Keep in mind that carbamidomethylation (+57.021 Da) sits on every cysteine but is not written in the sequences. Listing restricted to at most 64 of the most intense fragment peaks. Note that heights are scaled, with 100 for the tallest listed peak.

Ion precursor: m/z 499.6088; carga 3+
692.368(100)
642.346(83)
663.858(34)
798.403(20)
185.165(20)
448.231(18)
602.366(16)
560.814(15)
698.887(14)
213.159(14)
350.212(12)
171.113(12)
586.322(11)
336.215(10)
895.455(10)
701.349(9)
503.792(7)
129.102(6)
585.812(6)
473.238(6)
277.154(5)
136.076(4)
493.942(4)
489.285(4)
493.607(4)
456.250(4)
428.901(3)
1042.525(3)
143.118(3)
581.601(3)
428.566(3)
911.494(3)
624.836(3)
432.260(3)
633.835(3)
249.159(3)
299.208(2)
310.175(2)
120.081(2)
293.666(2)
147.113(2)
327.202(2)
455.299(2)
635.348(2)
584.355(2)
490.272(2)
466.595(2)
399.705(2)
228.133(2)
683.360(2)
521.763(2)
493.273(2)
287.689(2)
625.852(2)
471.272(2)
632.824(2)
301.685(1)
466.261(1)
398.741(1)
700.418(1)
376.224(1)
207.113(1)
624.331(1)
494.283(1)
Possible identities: {"LGGVKFPPDIYYK": "99%"}
PTMs: none; Elemental formula: C74H109N15O18; Theoretical neutral mass: 1495.8075 Da; Error: -2.0 ppm; Matched intensity: 63%; Measured neutral mass: 1495.805 Da; Residues the ladder does not order: none
Ions assigned:
| m/z | ion |
|---|---|
| 147.113 | y1 |
| 310.175 | y2 |
| 473.238 | y3 |
| 586.322 | y4 |
| 293.666 | y4^2 |
| 701.349 | y5 |
| 798.403 | y6 |
| 399.705 | y6^2 |
| 895.455 | y7 |
| 448.231 | y7^2 |
| 1042.525 | y8 |
| 521.763 | y8^2 |
| 585.812 | y9^2 |
| 635.348 | y10^2 |
| 663.858 | y11^2 |
| 692.368 | y12^2 |
| 171.113 | b2 |
| 228.133 | b3 |
| 327.202 | b4 |
| 455.299 | b5 |
| 602.366 | b6 |
| 301.685 | b6^2 |
| 350.212 | b7^2 |
| 398.741 | b8^2 |
| 911.494 | b9 |
| 456.250 | b9^2 |
| 129.102 | y1-H2O |
| 683.360 | y12-H2O^2 |
| 584.355 | b6-H2O |
| 503.792 | b10-H2O^2 |
| 143.118 | a2 |
| 299.208 | a4 |
| 493.607 | parent-H2O^3 |
| 249.159 | int(IY-CO) |
| 277.154 | int(IY) |
| 432.260 | int(GVKF) |
| 120.081 | immonium F |
| 136.076 | immonium Y |
| 493.942 | parent-H2O^3 iso1 |

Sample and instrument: Fragment ions were generated by HCD. The peptides are synthetic standards.